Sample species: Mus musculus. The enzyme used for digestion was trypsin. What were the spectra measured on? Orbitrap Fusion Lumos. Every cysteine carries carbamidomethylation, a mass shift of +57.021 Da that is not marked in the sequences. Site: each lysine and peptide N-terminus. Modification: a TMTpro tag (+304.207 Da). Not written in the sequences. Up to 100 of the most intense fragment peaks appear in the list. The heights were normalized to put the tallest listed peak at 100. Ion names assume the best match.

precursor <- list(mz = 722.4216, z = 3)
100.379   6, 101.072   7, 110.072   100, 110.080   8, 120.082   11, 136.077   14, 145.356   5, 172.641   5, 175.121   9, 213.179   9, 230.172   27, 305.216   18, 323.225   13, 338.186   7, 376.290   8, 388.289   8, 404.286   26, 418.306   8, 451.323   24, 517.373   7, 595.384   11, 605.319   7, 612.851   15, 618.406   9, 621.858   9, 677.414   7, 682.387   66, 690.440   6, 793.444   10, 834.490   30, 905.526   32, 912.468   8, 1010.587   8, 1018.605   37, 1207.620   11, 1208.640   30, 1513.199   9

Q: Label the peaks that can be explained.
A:
y1 +K: 451.323
y3 +GS: 595.384
y7: 1010.587
b1 +V: 404.286
b2 +I: 517.373
b3 +T: 618.406
b5 +TD: 834.490
b6 +A: 905.526
b7 +L: 1018.605
b9 2+ +HS: 621.858
y5-NH3: 793.444
b9-H2O 2+: 612.851
a1: 376.290
int LHS: 338.186
immonium Q: 101.072
immonium H: 110.072
whole tag: 305.216

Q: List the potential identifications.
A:
* VITTDALHSLQSGSK [99%]

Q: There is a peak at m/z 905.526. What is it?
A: The annotation at m/z 905.526 is b6, which stands for the first 6 residues (VITTDA), charge 1+.

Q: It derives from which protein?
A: Membrane-associated guanylate kinase, WW and PDZ domain-containing protein 1 (Magi1, Q6RHR9), residues 201 to 215.